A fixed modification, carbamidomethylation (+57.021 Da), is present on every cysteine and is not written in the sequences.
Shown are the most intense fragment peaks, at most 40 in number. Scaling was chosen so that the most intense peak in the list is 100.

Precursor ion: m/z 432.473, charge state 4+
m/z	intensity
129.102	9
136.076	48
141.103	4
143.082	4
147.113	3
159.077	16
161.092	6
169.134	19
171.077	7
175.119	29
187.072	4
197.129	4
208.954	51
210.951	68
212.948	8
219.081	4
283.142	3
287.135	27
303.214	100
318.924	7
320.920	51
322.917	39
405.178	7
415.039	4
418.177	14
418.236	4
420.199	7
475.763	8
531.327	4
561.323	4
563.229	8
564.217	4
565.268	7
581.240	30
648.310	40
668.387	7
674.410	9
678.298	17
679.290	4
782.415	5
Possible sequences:
1. TGQMYPVPANHLDKR (0.99)
Formula: C75H119N23O22S; Matched intensity: 56%; Source protein: DNA replication ATP-dependent helicase/nuclease DNA2 (DNA2, P51530)
Peak assignments:
129.102	9	unknown
136.076	48	Y immonium
141.103	4	unknown
143.082	4	unknown
147.113	3	unknown
159.077	16	b2
161.092	6	unknown
169.134	19	PV-CO internal
171.077	7	unknown
175.119	29	y1
187.072	4	unknown
197.129	4	PV internal
208.954	51	unknown
210.951	68	unknown
212.948	8	unknown
219.081	4	unknown
283.142	3	PAN internal
287.135	27	b3
303.214	100	y2
318.924	7	unknown
320.920	51	unknown
322.917	39	unknown
405.178	7	unknown
415.039	4	unknown
418.177	14	b4
418.236	4	unknown
420.199	7	PANH internal
475.763	8	y8²⁺
531.327	4	y4
561.323	4	unknown
563.229	8	b5-H2O
564.217	4	b5-NH3
565.268	7	unknown
581.240	30	b5
648.310	40	PANHLD internal
668.387	7	y5
674.410	9	unknown
678.298	17	b6
679.290	4	unknown
782.415	5	unknown

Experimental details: The biological source of the sample is Homo sapiens. The proteins underwent trypsin digestion. The spectra were recorded with HCD fragmentation.